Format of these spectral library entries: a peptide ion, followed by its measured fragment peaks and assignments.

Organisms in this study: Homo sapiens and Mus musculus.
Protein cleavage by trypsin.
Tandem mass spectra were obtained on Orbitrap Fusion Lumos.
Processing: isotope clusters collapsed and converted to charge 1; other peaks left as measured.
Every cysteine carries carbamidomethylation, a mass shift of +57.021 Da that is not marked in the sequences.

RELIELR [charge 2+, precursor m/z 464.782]
110.071 24
120.081 21
129.102 35
130.086 13
136.076 72
147.113 22
157.109 12 y(1)-H2O
158.092 21 y(1)-NH3
175.119 86 y(1)
183.149 27
185.092 10
201.124 10
202.119 10
210.025 12
217.137 10
234.124 16
241.129 10
271.177 16 y(2)-NH3
288.203 174 y(2)
341.018 10
343.015 48
359.028 15
360.029 23
361.026 145
431.087 90
473.284 15
484.324 10 a(4)
512.320 25 b(4)
570.290 10
571.308 11
572.323 18
613.366 47 a(5)
624.335 34 b(5)-NH3
641.362 195 b(5)
643.410 33 y(5)
687.413 26
717.369 14
719.357 21
726.452 21 a(6)
754.446 29 b(6)
772.456 52 y(6)
869.505 34
911.532 138
928.559 999 prec
Conf.: confident, 98%

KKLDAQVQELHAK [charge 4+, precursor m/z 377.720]
129.102 455 b(2)++
130.087 167 y(1)-NH3
147.113 219 y(1)
155.118 95
159.077 91
178.109 118 y(3)++
181.109 157 internal-HA-CO
183.113 723
200.140 133 y(2)-H2O
209.104 618 internal-HA
211.108 122
211.642 126
218.151 490 y(2)
227.115 129
228.135 116 internal-QV
234.647 211 y(4)++
240.171 148 b(2)-NH3
241.083 154
251.151 286 internal-LH
258.109 121 internal-QE
322.188 140 internal-LHA
337.197 116 y(3)-H2O
339.168 119
345.188 92
353.257 175 b(3)-NH3
354.198 186 y(6)-H2O++
354.690 463 y(6)-NH3++
355.209 999 y(3)
362.185 232
380.195 316 y(10)+++
385.210 147
428.252 105 internal-KLDA
450.275 101
451.233 122 internal-ELHA
463.233 338
468.291 574 y(4)
485.311 106 b(4)
491.229 457
511.325 293
522.327 92
534.286 97
539.315 97 b(5)-NH3
556.345 378 b(5)
562.269 188
573.374 205
579.318 342
579.326 117 y(5)-H2O
580.306 114 y(5)-NH3
596.343 141
597.339 563 y(5)
650.356 114
667.380 357 b(6)-NH3
684.407 246 b(6)
690.360 181
707.386 89 y(6)-H2O
708.372 642 y(6)-NH3
721.428 312
725.397 296 y(6)
738.454 154
749.422 102
765.453 131 b(7)-H2O
789.429 87
799.507 105
918.478 88
Conf.: confident, 99%